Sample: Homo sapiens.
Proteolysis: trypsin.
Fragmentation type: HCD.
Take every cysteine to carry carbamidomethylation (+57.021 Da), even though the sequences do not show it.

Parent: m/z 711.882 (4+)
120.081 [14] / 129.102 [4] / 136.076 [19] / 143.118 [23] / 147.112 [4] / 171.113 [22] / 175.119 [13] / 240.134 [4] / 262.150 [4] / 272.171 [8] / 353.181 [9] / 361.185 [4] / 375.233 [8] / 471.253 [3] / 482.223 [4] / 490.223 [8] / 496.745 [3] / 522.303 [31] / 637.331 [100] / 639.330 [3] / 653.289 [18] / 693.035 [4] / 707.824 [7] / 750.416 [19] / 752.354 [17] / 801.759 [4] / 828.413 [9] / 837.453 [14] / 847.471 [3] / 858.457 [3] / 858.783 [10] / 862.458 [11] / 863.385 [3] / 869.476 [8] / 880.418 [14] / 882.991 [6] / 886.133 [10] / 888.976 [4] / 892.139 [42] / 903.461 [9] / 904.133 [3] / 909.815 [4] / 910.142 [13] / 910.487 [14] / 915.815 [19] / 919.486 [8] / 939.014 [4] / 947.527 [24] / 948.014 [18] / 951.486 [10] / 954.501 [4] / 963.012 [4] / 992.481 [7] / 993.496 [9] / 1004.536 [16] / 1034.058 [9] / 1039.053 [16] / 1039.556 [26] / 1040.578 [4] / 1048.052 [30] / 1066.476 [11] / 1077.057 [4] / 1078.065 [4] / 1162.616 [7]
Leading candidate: VATGLVLNRDQRLAWAENSIDFISR, almost certain, 99%
Modifications: none
Chemical formula: C125H202N38O38
Bond coverage: 16 of 24
Organism: Homo sapiens
Observed mass: 2843.499 Da
Stretches of unproven order: G4-L5, V6-N8, R9-D10, Q11-W15
Peak labels: 120.081: imm(F), 143.118: a2, 171.113: b2, 175.119: y1, 262.150: y2, 375.233: y3, 522.303: y4, 637.331: y5, 693.035: y17 3+, 750.416: y6, 801.759: y20 3+, 837.453: y7, 847.471: b15 2+, 858.457: y22 3+, 882.991: b16 2+, 892.139: y23 3+, 903.461: y15 2+, 915.815: y24 3+, 939.014: b17-NH3 2+, 947.527: b17 2+, 951.486: y8, 1004.536: b18 2+, 1039.053: b19-H2O 2+, 1039.556: b19-NH3 2+, 1048.052: b19 2+